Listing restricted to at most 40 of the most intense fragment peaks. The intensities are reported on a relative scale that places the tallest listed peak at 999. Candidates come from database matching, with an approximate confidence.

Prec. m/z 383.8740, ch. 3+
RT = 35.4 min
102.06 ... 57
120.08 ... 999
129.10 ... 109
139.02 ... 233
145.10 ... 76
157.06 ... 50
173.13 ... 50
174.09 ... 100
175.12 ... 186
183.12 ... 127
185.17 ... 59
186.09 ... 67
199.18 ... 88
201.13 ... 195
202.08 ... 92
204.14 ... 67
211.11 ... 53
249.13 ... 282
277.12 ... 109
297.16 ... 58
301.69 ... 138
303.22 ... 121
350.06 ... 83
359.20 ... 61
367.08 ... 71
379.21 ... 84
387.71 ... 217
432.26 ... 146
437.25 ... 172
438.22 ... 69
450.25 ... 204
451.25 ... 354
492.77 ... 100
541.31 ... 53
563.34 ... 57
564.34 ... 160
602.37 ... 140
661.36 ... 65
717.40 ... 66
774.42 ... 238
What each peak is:
y1: 175.12
y2: 303.22
y3: 432.26
y5: 602.37
y5++: 301.69
y6: 717.40
y6++: 359.20
y7: 774.42
y7++: 387.71
y8++: 437.25
b2: 277.12
y9-H2O++: 492.77
a2: 249.13
imm(E): 102.06
imm(F): 120.08
Candidates:
1. FEVGDGIEKR - confident, 99%
Formula: C50H80N14O17
Precursor mass error: +15.3 ppm
Explained intensity: 54%
Bonds covered: 7 of 9
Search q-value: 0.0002
Protein match: Elongation factor Ts (tsf, A0AAW9JZS4)
Residues: 270-279
Organism: Carnobacterium maltaromaticum
Residues the ladder does not order: F1-E2, G6-I7

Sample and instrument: Experimental condition: material: bacterial cells; medium: meat simulation medium; time: exponential growth phase. The digest was prepared with trypsin. Which instrument and fragmentation? Q Exactive HF-X and HCD.